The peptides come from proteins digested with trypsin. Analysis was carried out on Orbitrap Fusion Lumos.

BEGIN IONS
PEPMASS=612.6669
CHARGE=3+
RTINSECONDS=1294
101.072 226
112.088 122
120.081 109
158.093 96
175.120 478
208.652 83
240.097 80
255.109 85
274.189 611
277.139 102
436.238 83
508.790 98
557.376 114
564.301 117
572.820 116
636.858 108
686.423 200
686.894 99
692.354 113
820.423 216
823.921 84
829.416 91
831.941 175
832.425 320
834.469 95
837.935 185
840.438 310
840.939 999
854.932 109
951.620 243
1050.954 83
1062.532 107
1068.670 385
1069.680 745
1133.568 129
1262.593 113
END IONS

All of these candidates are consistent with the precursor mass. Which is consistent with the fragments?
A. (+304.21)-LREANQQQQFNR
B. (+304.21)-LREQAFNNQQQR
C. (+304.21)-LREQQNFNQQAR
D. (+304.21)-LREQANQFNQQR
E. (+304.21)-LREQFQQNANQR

It's A: (+304.21)-LREANQQQQFNR. Matches among the b and y ions: 7 for A, 2 for B, 2 for C, 5 for D and 2 for E.

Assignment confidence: near certain
Annotated peaks:
m/z 101.072: imm(Q)
m/z 112.088: imm(R-NH3)
m/z 120.081: imm(F)
m/z 158.093: y1-NH3
m/z 175.120: y1
m/z 436.238: y3
m/z 508.790: b6 2+
m/z 557.376: b2-NH3
m/z 564.301: b7-NH3 2+
m/z 572.820: b7 2+
m/z 636.858: b8 2+
m/z 686.423: b3-NH3
m/z 692.354: y5
m/z 820.423: y6
m/z 1062.532: y8
m/z 1133.568: y9
m/z 1262.593: y10